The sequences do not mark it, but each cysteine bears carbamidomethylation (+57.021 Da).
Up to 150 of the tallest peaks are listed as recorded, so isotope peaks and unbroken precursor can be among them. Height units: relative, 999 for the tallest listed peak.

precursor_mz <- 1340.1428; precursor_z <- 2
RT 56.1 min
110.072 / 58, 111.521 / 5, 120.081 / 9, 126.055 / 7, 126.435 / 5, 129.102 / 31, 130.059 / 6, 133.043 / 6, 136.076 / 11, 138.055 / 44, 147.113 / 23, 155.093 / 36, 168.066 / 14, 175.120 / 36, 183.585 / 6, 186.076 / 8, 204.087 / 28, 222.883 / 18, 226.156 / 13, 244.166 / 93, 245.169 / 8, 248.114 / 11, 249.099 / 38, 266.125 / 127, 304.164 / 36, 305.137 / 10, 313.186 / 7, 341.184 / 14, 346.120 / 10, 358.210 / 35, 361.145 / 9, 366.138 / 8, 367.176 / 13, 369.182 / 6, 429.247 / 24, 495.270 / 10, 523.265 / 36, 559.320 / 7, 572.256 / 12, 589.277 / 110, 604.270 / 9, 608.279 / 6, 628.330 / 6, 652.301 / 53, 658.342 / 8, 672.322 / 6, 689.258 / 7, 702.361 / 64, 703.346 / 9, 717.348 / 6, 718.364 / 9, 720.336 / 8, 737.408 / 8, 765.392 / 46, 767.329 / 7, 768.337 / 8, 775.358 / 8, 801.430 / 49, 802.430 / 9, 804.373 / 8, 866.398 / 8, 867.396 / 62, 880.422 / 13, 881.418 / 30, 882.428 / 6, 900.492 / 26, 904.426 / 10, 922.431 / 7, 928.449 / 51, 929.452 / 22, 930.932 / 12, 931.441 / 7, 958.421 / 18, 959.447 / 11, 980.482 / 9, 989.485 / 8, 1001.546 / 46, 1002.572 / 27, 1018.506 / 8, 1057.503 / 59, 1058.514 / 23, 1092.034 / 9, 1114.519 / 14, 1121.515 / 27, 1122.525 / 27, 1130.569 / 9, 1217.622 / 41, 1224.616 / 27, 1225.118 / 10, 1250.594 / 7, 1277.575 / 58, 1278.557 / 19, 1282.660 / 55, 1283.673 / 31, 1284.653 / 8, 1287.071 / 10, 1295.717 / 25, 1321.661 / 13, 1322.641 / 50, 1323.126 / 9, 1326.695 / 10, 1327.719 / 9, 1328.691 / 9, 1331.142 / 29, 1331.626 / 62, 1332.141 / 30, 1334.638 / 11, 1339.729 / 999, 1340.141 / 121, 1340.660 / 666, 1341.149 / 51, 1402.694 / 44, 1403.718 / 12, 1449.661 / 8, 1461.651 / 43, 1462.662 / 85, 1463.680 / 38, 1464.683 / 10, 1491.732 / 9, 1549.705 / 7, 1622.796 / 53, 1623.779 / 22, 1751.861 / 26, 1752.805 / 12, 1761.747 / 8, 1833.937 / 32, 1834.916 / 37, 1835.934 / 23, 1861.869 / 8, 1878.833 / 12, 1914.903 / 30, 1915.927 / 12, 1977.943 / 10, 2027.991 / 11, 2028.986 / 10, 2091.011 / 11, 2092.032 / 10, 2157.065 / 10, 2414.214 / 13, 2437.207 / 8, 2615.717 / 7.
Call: HQTGVELYEGYGQSETVVICANPK
Estimated probability: 0.99
Other possibilities: -
Error: +2.4 ppm
Protein: Acyl-coenzyme A synthetase ACSM5, mitochondrial (ACSM5, Q6NUN0)
Location: 360-383
Organism: Homo sapiens
Precursor neutral mass: 2678.271 Da
What each peak is:
m/z 110.072: imm H
m/z 129.102: y1-H2O
m/z 133.043: imm C(cam)
m/z 136.076: imm Y
m/z 147.113: y1
m/z 226.156: y2-H2O
m/z 244.166: y2
m/z 245.169: y2+i
m/z 248.114: b2-H2O
m/z 249.099: b2-NH3
m/z 266.125: b2
m/z 341.184: y3-NH3
m/z 346.120: CAN internal
m/z 358.210: y3
m/z 367.176: b3
m/z 429.247: y4
m/z 495.270: a5
m/z 523.265: b5
m/z 572.256: y5-NH3
m/z 589.277: y5
m/z 652.301: b6
m/z 702.361: y6
m/z 765.392: b7
m/z 775.358: b14(2+)
m/z 801.430: y7
m/z 802.430: y7+i
m/z 867.396: y16-H2O(2+)
m/z 900.492: y8
m/z 928.449: b8
m/z 929.452: b8+i
m/z 930.932: b17-H2O(2+)
m/z 931.441: b17-H2O(2+)+i
m/z 1001.546: y9
m/z 1057.503: b9
m/z 1058.514: b9+i
m/z 1114.519: b10
m/z 1130.569: y10
m/z 1217.622: y11
m/z 1277.575: b11
m/z 1331.142: precursor-H2O(2+)
m/z 1331.626: precursor-NH3(2+)
m/z 1340.141: precursor(2+)
m/z 1402.694: y13
m/z 1462.662: b13
m/z 1549.705: b14
m/z 1622.796: y15
m/z 1751.861: y16
m/z 1761.747: b16-H2O
m/z 1878.833: b17
m/z 1914.903: y17
m/z 1977.943: b18
m/z 2027.991: y18
m/z 2028.986: y18+i
m/z 2091.011: b19
m/z 2092.032: b19+i

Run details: Sample from Homo sapiens. Recorded for this sample: material: liver tissue; method: LC-MS/MS, Q Exactive HF. The sample was digested using trypsin. The spectra were recorded with HCD fragmentation.